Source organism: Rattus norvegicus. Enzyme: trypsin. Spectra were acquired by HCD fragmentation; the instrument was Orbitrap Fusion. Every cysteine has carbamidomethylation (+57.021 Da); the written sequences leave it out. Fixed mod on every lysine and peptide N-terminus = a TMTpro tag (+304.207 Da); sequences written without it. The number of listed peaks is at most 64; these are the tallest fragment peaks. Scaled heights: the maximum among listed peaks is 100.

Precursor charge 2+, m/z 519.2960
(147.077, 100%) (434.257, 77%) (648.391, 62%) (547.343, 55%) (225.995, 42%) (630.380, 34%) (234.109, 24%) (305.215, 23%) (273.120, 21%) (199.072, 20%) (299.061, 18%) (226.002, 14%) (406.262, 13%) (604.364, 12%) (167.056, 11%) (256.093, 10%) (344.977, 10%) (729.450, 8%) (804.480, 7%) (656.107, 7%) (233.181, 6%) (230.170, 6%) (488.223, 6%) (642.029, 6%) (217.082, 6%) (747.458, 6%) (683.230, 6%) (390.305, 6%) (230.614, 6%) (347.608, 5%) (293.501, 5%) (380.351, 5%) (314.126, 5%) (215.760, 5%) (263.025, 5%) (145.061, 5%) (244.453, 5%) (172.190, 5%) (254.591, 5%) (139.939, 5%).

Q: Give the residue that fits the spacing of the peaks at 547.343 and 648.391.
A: A residue mass of 101.048, that of threonine (T), matches the observed gap of 101.048.

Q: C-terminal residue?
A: Glutamine, symbol Q.

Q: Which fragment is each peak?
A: 147.077 [y1 +Q], 234.109 [y2 +S], 434.257 [b1 +E], 547.343 [b2 +L], 648.391 [b3 +T], 747.458 [b4 +V], 804.480 [b5 +G], 217.082 [y2-NH3], 273.120 [y3-H2O], 630.380 [b3-H2O], 729.450 [b4-H2O], 406.262 [a1], 145.061 [int GS], 305.215 [intact tag]

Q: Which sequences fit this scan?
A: ELTVGSQ
Estimated probability: 99%

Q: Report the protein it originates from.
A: Nuclear pore complex protein Nup98-Nup96 (Nup98, P49793), residues 1810 to 1816.